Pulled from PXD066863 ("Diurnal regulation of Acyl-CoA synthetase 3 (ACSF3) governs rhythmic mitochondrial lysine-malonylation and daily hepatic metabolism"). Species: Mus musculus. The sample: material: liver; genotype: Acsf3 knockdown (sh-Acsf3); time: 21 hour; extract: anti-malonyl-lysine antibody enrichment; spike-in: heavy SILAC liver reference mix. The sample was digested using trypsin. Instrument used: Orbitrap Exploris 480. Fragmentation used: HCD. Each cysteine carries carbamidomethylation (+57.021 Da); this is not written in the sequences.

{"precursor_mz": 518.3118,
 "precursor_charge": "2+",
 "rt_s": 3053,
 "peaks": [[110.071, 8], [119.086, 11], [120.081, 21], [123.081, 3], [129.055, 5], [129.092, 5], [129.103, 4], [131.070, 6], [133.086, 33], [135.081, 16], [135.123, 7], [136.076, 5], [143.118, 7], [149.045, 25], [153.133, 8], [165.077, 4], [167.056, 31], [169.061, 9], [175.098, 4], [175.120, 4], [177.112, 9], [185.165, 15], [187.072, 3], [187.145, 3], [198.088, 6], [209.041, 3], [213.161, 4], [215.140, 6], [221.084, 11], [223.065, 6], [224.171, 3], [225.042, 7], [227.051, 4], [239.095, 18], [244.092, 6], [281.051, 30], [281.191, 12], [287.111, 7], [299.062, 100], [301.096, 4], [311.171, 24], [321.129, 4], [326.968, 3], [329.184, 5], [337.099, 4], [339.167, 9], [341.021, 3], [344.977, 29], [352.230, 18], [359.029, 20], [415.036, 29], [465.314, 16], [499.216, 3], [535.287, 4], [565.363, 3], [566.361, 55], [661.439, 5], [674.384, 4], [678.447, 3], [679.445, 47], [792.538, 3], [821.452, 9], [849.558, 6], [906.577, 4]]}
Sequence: EGGLLTLAGAK[Label:13C(6)]
Estimated confidence: 0.99
Modifications: a heavy SILAC label on K11
Chemical formula: C39[13C]6H80N12O15
Explained intensity: 27%
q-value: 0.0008
Protein's organism: Mus musculus
Measured neutral mass: 1034.609 Da
Order not shown by the fragments: none
Fragment assignments: 566.361 y6; 679.445 y7; 352.230 y4; 465.314 y5; 281.191 y3; 169.061 b2-H2O; 339.167 b4-H2O; 153.133 y1; 135.123 y1-H2O; 244.092 b3; 849.558 y9; 661.439 y7-H2O; 906.577 y10; 224.171 y2; 792.538 y8; 187.072 b2